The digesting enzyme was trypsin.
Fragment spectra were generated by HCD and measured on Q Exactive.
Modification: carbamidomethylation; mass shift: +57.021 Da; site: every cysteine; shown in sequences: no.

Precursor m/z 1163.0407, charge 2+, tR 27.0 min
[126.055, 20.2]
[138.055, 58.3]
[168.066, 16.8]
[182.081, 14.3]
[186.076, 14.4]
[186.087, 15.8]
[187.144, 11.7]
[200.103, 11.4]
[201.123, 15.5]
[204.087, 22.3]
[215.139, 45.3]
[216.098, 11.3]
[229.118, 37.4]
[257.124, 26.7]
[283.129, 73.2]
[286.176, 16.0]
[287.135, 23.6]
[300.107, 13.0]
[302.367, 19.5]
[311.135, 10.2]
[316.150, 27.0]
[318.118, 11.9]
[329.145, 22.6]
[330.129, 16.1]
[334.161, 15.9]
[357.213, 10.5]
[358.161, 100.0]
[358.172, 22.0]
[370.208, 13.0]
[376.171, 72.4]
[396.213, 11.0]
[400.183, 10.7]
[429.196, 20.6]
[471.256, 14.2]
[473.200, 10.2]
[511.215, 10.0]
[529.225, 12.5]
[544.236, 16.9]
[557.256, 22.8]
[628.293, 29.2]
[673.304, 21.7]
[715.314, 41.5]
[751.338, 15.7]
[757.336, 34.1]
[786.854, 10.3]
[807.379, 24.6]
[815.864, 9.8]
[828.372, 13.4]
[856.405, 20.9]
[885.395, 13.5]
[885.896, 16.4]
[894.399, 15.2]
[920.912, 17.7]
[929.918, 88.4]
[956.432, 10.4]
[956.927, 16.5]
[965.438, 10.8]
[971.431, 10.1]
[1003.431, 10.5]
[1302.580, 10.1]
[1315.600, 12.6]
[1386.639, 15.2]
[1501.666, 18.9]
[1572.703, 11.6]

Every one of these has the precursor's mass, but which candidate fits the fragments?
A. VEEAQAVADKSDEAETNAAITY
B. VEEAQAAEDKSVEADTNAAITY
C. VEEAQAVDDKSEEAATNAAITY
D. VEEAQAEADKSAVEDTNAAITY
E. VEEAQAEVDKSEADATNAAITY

(E)
Matches (b and y ions) = 13 for A, 15 for B, 15 for C, 15 for D and 20 for E.

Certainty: secure, 99%
Marked peaks: 182.081 [y1]; 186.087 [internal-NA]; 187.144 [internal-IT-CO]; 200.103 [internal-AQ]; 201.123 [a2]; 215.139 [internal-IT]; 216.098 [internal-TN]; 229.118 [b2]; 257.124 [internal-NAA]; 283.129 [y2]; 286.176 [internal-AIT]; 287.135 [internal-ATN]; 311.135 [internal-EAQ-H2O]; 329.145 [internal-EAQ]; 330.129 [internal-EEA]; 357.213 [internal-AAIT]; 358.161 [b3]; 358.172 [internal-ATNA]; 370.208 [internal-NAAI]; 396.213 [y3]; 400.183 [internal-EAQA]; 429.196 [b4]; 557.256 [b5]; 628.293 [b6]; 751.338 [b14++]; 757.336 [b7]; 786.854 [b15++]; 828.372 [b16-H2O++]; 856.405 [b8]; 885.395 [b17-H2O++]; 885.896 [b17-H2O++ isotope]; 894.399 [b17++]; 920.912 [b18-H2O++]; 929.918 [b18++]; 956.432 [b19-H2O++]; 956.927 [b19-NH3++]; 965.438 [b19++]; 971.431 [b9]; 1315.600 [b12]; 1386.639 [b13]; 1501.666 [b14]; 1572.703 [b15]